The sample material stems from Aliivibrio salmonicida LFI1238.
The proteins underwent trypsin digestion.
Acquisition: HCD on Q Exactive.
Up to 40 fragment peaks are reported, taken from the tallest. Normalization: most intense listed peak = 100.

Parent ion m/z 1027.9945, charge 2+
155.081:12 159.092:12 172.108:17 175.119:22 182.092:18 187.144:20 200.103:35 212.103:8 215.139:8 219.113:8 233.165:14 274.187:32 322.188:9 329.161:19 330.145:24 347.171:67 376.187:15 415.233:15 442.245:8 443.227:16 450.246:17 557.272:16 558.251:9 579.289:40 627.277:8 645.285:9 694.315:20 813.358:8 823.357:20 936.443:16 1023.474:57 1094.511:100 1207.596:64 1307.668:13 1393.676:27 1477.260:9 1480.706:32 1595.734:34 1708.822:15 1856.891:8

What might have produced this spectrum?
QAFIDSWIASLEDEQFR [near certain]

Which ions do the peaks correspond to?
1094.511 y9 | 347.171 b3 | 1207.596 y10 | 1023.474 y8 | 579.289 y4 | 200.103 b2 | 1595.734 y13 | 1480.706 y12 | 1393.676 y11 | 330.145 b3-NH3 | 175.119 y1 | 823.357 y6 | 694.315 y5 | 329.161 b3-H2O | 182.092 b2-H2O | 172.108 a2 | 450.246 y3 | 443.227 b4-NH3 | 557.272 b5-H2O | 936.443 y7 | 1708.822 y14 | 376.187 int. FID | 159.092 immonium W | 645.285 b6-NH3 | 322.188 y2 | 558.251 b5-NH3 | 442.245 b4-H2O | 219.113 int. AF